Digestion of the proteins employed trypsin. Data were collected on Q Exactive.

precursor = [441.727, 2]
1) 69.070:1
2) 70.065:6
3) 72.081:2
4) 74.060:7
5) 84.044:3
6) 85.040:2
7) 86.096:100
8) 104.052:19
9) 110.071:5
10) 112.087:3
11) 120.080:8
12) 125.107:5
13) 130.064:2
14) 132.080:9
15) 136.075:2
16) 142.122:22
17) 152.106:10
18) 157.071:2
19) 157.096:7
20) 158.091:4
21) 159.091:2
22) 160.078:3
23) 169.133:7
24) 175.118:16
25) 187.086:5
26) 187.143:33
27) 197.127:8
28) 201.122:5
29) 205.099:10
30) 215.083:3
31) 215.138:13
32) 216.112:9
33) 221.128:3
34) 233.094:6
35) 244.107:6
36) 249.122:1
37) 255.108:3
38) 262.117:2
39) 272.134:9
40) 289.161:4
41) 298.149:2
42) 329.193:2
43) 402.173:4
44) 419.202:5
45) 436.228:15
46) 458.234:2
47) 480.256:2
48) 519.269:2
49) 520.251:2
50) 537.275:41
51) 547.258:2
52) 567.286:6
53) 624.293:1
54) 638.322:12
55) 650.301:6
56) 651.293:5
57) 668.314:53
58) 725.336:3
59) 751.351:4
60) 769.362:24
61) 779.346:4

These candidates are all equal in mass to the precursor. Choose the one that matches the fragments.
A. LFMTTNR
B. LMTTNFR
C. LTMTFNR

It is C, LTMTFNR. The matched b and y ions number 3 for A, 5 for B and 7 for C.

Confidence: high
Fragment annotation: 86.096 [L/I immonium]; 668.314 [y5]; 537.275 [y4]; 187.143 [a2]; 769.362 [y6]; 104.052 [M immonium]; 175.118 [y1]; 436.228 [y3]; 215.138 [b2]; 205.099 [internal TM-CO]; 272.134 [y2-NH3]; 120.080 [F immonium]; 197.127 [b2-H2O]; 74.060 [T immonium]; 233.094 [internal TM]; 650.301 [y5-H2O]; 419.202 [y3-NH3]; 651.293 [y5-NH3]; 751.351 [y6-H2O]; 289.161 [y2]; 158.091 [y1-NH3]; 112.087 [R-NH3 immonium]; 215.083 [internal TM-H2O]; 221.128 [internal TF-CO]; 262.117 [internal FN]; 520.251 [y4-NH3]; 519.269 [y4-H2O]; 249.122 [internal TF]